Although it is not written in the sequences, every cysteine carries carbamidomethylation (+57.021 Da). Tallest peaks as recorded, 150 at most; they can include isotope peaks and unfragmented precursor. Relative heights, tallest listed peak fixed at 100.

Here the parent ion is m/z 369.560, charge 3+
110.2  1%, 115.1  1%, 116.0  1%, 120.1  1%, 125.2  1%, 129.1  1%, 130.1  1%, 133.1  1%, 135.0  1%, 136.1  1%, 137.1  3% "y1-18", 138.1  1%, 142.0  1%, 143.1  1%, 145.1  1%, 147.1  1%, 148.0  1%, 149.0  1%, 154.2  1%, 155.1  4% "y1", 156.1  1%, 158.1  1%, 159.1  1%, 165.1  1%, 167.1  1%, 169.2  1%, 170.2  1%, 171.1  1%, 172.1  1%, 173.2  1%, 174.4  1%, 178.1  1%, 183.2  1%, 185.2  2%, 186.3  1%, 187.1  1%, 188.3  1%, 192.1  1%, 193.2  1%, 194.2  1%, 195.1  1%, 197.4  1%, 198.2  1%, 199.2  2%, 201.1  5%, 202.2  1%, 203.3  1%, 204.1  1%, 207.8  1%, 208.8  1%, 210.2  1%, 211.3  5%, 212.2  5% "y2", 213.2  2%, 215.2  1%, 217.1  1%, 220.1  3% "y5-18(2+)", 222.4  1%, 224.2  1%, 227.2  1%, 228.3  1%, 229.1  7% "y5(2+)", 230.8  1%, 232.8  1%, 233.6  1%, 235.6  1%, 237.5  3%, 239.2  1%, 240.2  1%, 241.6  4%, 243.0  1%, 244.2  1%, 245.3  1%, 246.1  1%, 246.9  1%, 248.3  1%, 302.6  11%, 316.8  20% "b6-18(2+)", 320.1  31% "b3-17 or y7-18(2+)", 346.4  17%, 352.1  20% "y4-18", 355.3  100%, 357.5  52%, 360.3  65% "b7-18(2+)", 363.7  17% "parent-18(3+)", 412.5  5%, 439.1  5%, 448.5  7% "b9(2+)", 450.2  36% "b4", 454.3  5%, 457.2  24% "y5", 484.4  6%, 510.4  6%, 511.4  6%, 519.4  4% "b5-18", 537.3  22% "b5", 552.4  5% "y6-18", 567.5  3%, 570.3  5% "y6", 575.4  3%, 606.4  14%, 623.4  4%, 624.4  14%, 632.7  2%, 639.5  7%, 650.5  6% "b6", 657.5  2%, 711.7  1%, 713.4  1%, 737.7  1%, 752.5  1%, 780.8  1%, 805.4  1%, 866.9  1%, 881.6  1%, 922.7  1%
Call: R[Label:13C(6)15N(4)]LGISLSGTGK[Label:13C(6)15N(2)]
Chance of being right: 0.99
Lower-ranked matches: none
Chemical formula: C34[13C]12H85N9[15N]6O15 | Theoretical neutral mass: 1105.6574 Da | Cleavages seen: 5 of 10 | From protein: Small ribosomal subunit protein uS4 (rpsD, A6QHQ3) | Taxon: Staphylococcus aureus | Observed mass: 1105.658 Da

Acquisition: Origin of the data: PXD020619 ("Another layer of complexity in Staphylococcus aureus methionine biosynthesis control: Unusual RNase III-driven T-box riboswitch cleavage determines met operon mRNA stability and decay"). The sample comes from Staphylococcus aureus subsp. aureus str. Newman. Conditions of this sample: strain: Newman; material: cells; medium: chemically defined medium without methionine; treatment: methionine addition after methionine deprivation; dose: 10 mM methionine. Digest: trypsin. Fragments were measured at unit resolution, so match them within 0.5 m/z.